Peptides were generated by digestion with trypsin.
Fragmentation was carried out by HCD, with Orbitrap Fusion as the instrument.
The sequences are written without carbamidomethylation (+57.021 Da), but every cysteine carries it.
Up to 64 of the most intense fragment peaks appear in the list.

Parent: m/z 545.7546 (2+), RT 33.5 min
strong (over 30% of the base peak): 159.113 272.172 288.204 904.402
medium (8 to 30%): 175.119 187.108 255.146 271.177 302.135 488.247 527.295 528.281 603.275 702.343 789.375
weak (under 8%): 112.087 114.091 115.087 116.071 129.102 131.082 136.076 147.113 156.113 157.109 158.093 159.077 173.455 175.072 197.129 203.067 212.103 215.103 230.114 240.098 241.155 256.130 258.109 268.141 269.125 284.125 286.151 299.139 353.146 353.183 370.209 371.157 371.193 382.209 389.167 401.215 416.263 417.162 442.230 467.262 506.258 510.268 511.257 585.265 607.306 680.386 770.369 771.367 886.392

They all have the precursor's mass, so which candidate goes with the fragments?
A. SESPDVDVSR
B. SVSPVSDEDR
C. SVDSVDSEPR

Answer C: SVDSVDSEPR.

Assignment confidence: 0.99
Peak assignments: immonium R-NH3 (112.09) | y1-H2O (157.11) | y1-NH3 (158.09) | a2 (159.11) | DS-CO internal (175.07) | y1 (175.12) | b2 (187.11) | DS internal (203.07) | VD internal (215.10) | y2-NH3 (255.15) | y2 (272.17) | b3-H2O (284.13) | b3 (302.14) | b4-H2O (371.16) | b4 (389.17) | y3 (401.22) | DSVD internal (417.16) | y4 (488.25) | y5-H2O (585.27) | y5 (603.28) | y6 (702.34) | y7-H2O (771.37) | y7 (789.38) | y8-H2O (886.39) | y8 (904.40)